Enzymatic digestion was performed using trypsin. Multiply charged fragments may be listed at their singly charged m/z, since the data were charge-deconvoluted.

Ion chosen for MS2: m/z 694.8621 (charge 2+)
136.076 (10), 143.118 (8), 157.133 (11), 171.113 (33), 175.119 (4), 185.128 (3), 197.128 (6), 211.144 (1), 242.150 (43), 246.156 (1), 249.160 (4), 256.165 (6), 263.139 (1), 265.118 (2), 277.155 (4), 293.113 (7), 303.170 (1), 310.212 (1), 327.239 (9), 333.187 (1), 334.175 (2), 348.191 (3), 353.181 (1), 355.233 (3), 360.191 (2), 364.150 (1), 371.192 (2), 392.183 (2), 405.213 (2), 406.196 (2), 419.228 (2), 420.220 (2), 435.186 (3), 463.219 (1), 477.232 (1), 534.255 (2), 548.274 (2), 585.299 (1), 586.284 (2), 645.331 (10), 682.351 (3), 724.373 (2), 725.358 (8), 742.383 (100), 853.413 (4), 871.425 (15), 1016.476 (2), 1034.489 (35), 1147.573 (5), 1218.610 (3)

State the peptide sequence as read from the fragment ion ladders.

Since the precursor at m/z 694.8621 has charge 2+, its neutral mass is 1387.710 Da.

The y ladder begins at 19.018 (water plus a proton) and is read from the C-terminus:
y1 175.119: +156.101 = R
y2 246.156: +71.037 = A
y3 333.187: +87.031 = S
y4 420.220: +87.033 = S
y5 548.274: +128.054 = Q
y6 645.331: +97.057 = P
y7 742.383: +97.052 = P
y8 871.425: +129.042 = E
y9 1034.489: +163.064 = Y
y10 1147.573: +113.084 = L/I
y11 1218.610: +71.037 = A
Mass difference, last y ion to MH+: 170.11 = a gap consistent with A + V, or G + L/I

The b series is read from the N-terminus and starts from a proton (1.007):
b2 171.113: +170.106 = a gap consistent with A + V, or G + L/I
b3 242.150: +71.037 = A
b4 355.233: +113.083 = L/I

Result: {170.106}ALYEPPQSSAR, incomplete where a mass is shown. Read L as L or I.

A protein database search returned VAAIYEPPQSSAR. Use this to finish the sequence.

- VA: calculated 170.106, observed 170.106
The peptide's calculated mass is 1387.710 Da.

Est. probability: 99%
Peak annotations: 742.383 [y7] | 242.150 [b3] | 1034.489 [y9] | 171.113 [b2] | 871.425 [y8] | 157.133 [internal AI-CO] | 645.331 [y6] | 136.076 [immonium Y] | 327.239 [a4] | 725.358 [y7-NH3] | 143.118 [a2] | 293.113 [internal YE] | 256.165 [internal AAI] | 1147.573 [y10] | 175.119 [y1] | 853.413 [y8-H2O] | 249.160 [internal IY-CO] | 277.155 [internal IY] | 355.233 [b4] | 185.128 [internal AI] | 1218.610 [y11] | 348.191 [internal AIY] | 724.373 [y7-H2O] | 265.118 [internal YE-CO] | 420.220 [y4] | 548.274 [y5] | 1016.476 [y9-H2O] | 406.196 [internal IYE] | 419.228 [internal AAIY] | 477.232 [internal AIYE] | 333.187 [y3] | 246.156 [y2]